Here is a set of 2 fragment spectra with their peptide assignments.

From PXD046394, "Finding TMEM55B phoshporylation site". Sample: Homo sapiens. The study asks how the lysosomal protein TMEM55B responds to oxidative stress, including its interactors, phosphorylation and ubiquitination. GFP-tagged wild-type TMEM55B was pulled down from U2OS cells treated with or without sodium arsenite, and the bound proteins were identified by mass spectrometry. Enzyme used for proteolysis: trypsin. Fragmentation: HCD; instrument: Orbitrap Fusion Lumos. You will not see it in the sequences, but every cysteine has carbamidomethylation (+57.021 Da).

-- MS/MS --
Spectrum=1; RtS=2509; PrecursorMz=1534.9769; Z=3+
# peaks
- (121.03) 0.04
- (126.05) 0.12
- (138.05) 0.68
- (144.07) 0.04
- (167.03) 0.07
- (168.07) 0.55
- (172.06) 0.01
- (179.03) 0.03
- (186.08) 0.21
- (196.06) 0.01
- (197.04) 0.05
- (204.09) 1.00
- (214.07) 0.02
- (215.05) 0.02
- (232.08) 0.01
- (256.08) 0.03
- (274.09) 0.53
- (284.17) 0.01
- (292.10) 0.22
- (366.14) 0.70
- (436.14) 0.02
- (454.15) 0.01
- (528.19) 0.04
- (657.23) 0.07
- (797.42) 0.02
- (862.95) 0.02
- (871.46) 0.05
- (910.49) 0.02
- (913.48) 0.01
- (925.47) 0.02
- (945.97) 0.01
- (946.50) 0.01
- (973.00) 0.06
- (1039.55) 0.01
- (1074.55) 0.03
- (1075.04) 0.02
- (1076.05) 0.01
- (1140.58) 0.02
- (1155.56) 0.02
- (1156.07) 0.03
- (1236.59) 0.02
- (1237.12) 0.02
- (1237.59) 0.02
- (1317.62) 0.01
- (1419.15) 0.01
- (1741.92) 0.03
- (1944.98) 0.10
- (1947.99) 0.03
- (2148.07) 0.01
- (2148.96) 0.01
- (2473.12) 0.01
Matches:
- GLGFN(+2861.00)LTELAEAEIHK | 90%
Precursor error: +0.9 ppm
Ions assigned: 138.05: oxonium HexNAc fragment, 144.07: oxonium HexNAc fragment, 168.07: oxonium HexNAc-2H2O, 186.08: oxonium HexNAc-H2O, 204.09: oxonium HexNAc, 274.09: oxonium NeuAc-H2O, 284.17: y2, 292.10: oxonium NeuAc, 366.14: oxonium HexHexNAc, 528.19: oxonium Hex2HexNAc, 657.23: oxonium HexHexNAcNeuAc, 797.42: y7, 871.46: Y0++, 910.49: y8, 973.00: Y1++, 1039.55: y9, 1074.55: Y2++, 1140.58: y10, 1155.56: Y3++, 1156.07: Y3++ iso1, 1236.59: Y4++, 1317.62: Y5++, 1741.92: Y0, 1944.98: Y1, 2148.07: Y2

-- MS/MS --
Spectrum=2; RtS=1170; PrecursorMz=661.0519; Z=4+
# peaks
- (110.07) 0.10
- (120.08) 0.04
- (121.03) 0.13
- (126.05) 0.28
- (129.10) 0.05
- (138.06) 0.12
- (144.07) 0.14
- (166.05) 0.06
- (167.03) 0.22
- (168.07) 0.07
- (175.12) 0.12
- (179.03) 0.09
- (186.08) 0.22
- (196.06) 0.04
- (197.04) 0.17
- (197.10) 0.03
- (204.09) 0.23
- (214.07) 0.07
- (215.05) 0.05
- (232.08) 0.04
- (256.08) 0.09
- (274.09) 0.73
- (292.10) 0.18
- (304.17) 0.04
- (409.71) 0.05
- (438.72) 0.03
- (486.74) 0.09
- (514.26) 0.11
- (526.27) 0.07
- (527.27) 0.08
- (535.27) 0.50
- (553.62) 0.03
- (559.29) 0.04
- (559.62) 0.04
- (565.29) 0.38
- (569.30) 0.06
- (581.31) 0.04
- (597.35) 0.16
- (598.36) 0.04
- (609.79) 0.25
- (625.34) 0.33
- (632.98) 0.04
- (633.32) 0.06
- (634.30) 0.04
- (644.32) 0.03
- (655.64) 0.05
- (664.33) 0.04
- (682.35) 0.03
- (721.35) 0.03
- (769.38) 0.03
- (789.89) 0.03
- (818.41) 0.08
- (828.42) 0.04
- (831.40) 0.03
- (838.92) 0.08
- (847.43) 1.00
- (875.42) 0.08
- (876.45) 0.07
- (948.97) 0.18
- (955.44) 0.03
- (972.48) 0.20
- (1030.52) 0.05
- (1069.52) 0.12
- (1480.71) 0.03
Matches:
- GRGPGTVPPGPGHSHQR, carrying O-linked sugar of composition HexNAc1Hex1NeuAc2 (+947.323 Da) at an undetermined site | 90%
Ions assigned: 110.07: Imm-H, 138.06: oxonium HexNAc fragment, 144.07: oxonium HexNAc fragment, 168.07: oxonium HexNAc-2H2O, 175.12: y1, 186.08: oxonium HexNAc-H2O, 197.10: b2-NH3, 204.09: oxonium HexNAc, 274.09: oxonium NeuAc-H2O, 292.10: oxonium NeuAc, 304.17: b7-H2O++, 409.71: y7++, 486.74: y9++, 526.27: b6, 527.27: y4, 535.27: y10++, 565.29: Y0+++, 597.35: a7, 625.34: b7, 632.98: Y1+++, 633.32: Y1+++ iso1, 664.33: y5, 721.35: y6, 818.41: y7, 847.43: Y0++, 875.42: y8, 948.97: Y1++, 955.44: y9-NH3, 972.48: y9, 1069.52: y10